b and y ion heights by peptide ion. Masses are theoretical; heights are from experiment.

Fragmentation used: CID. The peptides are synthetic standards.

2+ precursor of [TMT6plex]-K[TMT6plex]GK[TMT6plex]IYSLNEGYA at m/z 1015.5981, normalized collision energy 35
587.428 | 11 <b1>
682.947 | 20 <b6++>
739.489 | 21 <b7++>
796.511 | 77 <b8++>
861.032 | 100 <b9++>
889.543 | 71 <b10++>
916.405 | 2 <y8>
971.074 | 91 <b11++>
1114.792 | 10 <b4>
1277.855 | 7 <b5>
1364.887 | 4 <b6>
1443.768 | 9 <y11>
1477.971 | 3 <b7>

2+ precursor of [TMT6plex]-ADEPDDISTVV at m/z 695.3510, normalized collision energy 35
633.345 | 50 <y6>
985.468 | 100 <b7>
1173.547 | 25 <b9>

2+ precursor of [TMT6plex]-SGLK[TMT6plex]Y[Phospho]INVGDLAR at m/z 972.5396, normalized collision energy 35
315.682 | 1 <y6++>
317.202 | 2 <b1>
359.240 | 35 <y3>
374.224 | 2 <b2>
429.246 | 1 <y8++>
474.267 | 100 <y4>
487.308 | 4 <b3>
531.289 | 8 <y5>
630.357 | 10 <y6>
657.865 | 5 <b7++>
707.399 | 8 <b8++>
729.389 | 5 <y10++>
735.910 | 5 <b9++>
744.400 | 22 <y7>
785.931 | 4 <y11++>
793.423 | 15 <b10++>
814.442 | 20 <y12++>
844.566 | 26 <b4>
849.965 | 11 <b11++>
857.484 | 19 <y8>
885.484 | 21 <b12++>
1087.595 | 8 <b5>
1100.514 | 12 <y9>
1200.679 | 10 <b6>
1314.722 | 11 <b7>
1413.791 | 9 <b8>
1457.771 | 5 <y10>
1470.812 | 5 <b9>
1570.856 | 5 <y11>
1585.839 | 43 <b10>
1627.877 | 3 <y12>
1698.923 | 4 <b11>
1769.960 | 11 <b12>

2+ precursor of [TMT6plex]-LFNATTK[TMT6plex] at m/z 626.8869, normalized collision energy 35
343.254 | 59 <b1>
376.276 | 29 <y1>
455.763 | 2 <y6++>
477.323 | 28 <y2>
490.323 | 40 <b2>
578.371 | 42 <y3>
604.366 | 84 <b3>
649.408 | 32 <y4>
675.403 | 28 <b4>
763.451 | 52 <y5>
776.450 | 19 <b5>
877.498 | 12 <b6>
910.520 | 100 <y6>

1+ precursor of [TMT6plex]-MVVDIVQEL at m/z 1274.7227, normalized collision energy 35
361.211 | 2 <b1>
460.279 | 11 <b2>
559.348 | 15 <b3>
674.374 | 97 <b4>
787.459 | 69 <b5>
886.527 | 81 <b6>
1014.586 | 57 <b7>
1143.628 | 100 <b8>

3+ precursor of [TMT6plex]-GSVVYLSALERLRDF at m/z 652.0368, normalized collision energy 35
353.703 | 36 <y5++>
374.224 | 7 <b2>
437.214 | 7 <y3>
473.292 | 29 <b3>
474.767 | 7 <y7++>
550.298 | 14 <y4>
553.801 | 7 <y9++>
572.361 | 100 <b4>
610.343 | 7 <y10++>
702.906 | 29 <b11++>
735.424 | 100 <b5>
741.409 | 7 <y12++>
759.448 | 14 <b12++>
790.943 | 7 <y13++>
834.459 | 7 <y14++>
848.508 | 21 <b6>
935.540 | 7 <b7>
1006.577 | 7 <b8>
1248.704 | 14 <b10>

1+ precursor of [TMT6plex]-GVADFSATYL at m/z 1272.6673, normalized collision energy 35
386.260 | 6 <b2>
457.297 | 10 <b3>
572.324 | 100 <b4>
719.393 | 32 <b5>
806.425 | 47 <b6>
877.462 | 62 <b7>
978.509 | 86 <b8>
1141.573 | 77 <b9>

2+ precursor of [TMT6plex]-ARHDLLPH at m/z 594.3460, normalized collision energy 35
253.130 | 42 <y2>
301.207 | 2 <b1>
355.201 | 15 <b4++>
366.214 | 4 <y3>
411.743 | 14 <b5++>
444.246 | 2 <y7++>
457.308 | 5 <b2>
468.285 | 60 <b6++>
479.298 | 14 <y4>
516.811 | 66 <b7++>
709.394 | 33 <b4>
731.383 | 3 <y6>
822.478 | 20 <b5>
935.562 | 100 <b6>
1032.615 | 4 <b7>

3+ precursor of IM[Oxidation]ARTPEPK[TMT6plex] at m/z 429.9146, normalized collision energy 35
237.168 | 68 <y2++>
244.636 | 7 <b4++>
261.127 | 13 <b2>
295.160 | 2 <b5++>
332.164 | 3 <b3>
343.686 | 4 <b6++>
350.216 | 6 <y4++>
376.276 | 31 <y1>
400.739 | 5 <y5++>
408.208 | 80 <b7++>
456.734 | 5 <b8++>
473.328 | 96 <y2>
478.790 | 12 <y6++>
488.265 | 2 <b4>
514.309 | 100 <y7++>
587.826 | 70 <y8++>
589.313 | 25 <b5>
602.371 | 2 <y3>
699.424 | 1 <y4>
815.408 | 18 <b7>

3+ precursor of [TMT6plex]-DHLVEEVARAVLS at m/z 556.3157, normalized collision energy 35
219.134 | 7 <y2>
298.174 | 5 <b3++>
347.708 | 6 <b4++>
412.229 | 7 <b5++>
476.750 | 16 <b6++>
482.256 | 3 <b2>
526.285 | 8 <b7++>
536.803 | 7 <y10++>
545.341 | 2 <y5>
595.340 | 4 <b3>
616.378 | 7 <y6>
639.854 | 2 <b9++>
675.372 | 20 <b10++>
694.409 | 3 <b4>
715.446 | 3 <y7>
724.907 | 100 <b11++>
781.449 | 32 <b12++>
844.489 | 3 <y8>
973.531 | 4 <y9>

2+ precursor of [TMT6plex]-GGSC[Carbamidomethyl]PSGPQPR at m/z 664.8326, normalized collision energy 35
272.172 | 18 <y2>
287.192 | 10 <b1>
344.213 | 6 <b2>
369.698 | 2 <y7++>
431.245 | 16 <b3>
449.714 | 4 <y8++>
493.230 | 5 <y9++>
497.283 | 13 <y4>
521.740 | 2 <y10++>
554.305 | 25 <y5>
591.276 | 66 <b4>
641.337 | 13 <y6>
688.329 | 4 <b5>
738.389 | 66 <y7>
775.361 | 41 <b6>
832.382 | 45 <b7>
898.420 | 17 <y8>
929.435 | 2 <b8>
985.452 | 9 <y9>
1042.474 | 16 <y10>
1057.493 | 100 <b9>
1154.546 | 16 <b10>